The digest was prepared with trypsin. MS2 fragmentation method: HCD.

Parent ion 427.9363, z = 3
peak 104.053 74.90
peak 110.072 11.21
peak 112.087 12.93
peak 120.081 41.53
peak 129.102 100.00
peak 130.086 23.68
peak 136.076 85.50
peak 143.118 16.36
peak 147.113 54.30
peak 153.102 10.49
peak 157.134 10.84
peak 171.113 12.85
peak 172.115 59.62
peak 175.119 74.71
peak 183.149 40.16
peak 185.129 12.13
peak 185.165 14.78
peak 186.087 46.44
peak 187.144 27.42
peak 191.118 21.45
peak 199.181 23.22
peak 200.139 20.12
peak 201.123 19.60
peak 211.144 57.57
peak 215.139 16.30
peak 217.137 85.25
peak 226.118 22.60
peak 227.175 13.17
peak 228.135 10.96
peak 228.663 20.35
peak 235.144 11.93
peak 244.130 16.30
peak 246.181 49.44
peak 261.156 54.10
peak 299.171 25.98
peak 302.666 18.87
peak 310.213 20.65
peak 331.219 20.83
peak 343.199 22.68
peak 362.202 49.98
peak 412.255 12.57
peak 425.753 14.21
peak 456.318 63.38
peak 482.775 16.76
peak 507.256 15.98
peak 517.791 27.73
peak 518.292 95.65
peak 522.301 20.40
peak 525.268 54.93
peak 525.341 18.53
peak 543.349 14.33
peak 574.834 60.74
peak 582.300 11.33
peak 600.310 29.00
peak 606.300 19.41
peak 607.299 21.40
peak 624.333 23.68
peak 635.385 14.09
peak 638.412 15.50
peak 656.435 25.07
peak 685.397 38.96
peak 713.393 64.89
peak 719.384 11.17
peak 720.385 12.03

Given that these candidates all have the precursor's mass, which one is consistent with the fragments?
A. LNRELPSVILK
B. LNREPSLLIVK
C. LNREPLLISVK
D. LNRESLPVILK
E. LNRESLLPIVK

It's E: LNRESLLPIVK. b and y ions matched: 4 for A, 3 for B, 3 for C, 5 for D and 7 for E.

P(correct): 99%
Annotated peaks: [(112.087, "R-NH3 immonium"), (129.102, "y1-H2O"), (130.086, "y1-NH3"), (147.113, "y1"), (200.139, "a2"), (228.135, "b2"), (228.663, "y4(2+)"), (246.181, "y2"), (456.318, "y4"), (582.300, "b5-H2O"), (600.310, "b5"), (685.397, "a6"), (713.393, "b6")]
Another precursor seems to contribute: KLTLSLVYTNK (3+, m/z 427.26): y2 261.156, y3 362.202, y4 525.268, b5 543.349, y5 624.333, b6 656.435